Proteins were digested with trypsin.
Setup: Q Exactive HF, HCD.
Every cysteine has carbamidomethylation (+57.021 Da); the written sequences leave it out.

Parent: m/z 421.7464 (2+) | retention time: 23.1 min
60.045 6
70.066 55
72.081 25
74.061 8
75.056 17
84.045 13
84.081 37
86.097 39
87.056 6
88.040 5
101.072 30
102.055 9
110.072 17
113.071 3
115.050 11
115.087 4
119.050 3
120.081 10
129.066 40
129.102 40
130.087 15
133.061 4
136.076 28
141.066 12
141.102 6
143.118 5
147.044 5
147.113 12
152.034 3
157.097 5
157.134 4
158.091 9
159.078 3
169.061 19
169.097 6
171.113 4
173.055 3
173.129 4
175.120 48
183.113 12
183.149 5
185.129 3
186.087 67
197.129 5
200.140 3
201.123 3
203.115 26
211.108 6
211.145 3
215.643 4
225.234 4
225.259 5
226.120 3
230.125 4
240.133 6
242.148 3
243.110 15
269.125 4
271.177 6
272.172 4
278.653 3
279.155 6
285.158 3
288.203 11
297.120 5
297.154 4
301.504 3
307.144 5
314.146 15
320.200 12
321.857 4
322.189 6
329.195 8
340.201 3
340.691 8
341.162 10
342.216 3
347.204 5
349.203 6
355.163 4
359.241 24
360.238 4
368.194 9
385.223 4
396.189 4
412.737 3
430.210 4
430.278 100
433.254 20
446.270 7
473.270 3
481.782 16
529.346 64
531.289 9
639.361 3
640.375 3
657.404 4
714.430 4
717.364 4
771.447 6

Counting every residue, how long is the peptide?
Residue count: 9.

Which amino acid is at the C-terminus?
R (arginine).

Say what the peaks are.
175.120 = y1, 288.203 = y2, 359.241 = y3, 430.278 = y4, 215.643 = y4^2, 529.346 = y5, 657.404 = y6, 714.430 = y7, 771.447 = y8, 129.066 = b2, 186.087 = b3, 314.146 = b4, 271.177 = y2-17, 342.216 = y3-17, 640.375 = y6-17, 349.203 = y7-17^2, 297.120 = b4-17, 396.189 = b5-17, 101.072 = a2, 158.091 = a3, 412.737 = p-18^2, 87.056 = internal-GG-28, 115.050 = internal-GG, 143.118 = internal-VA-28, 157.134 = internal-AL-28, 171.113 = internal-VA, 185.129 = internal-AL, 242.148 = internal-VAA, 243.110 = internal-GGQ, 285.158 = internal-GQV, 72.081 = imm V, 84.045 = imm Q-17, 86.097 = imm L/I

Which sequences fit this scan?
{"AGGQVAALR": 0.99}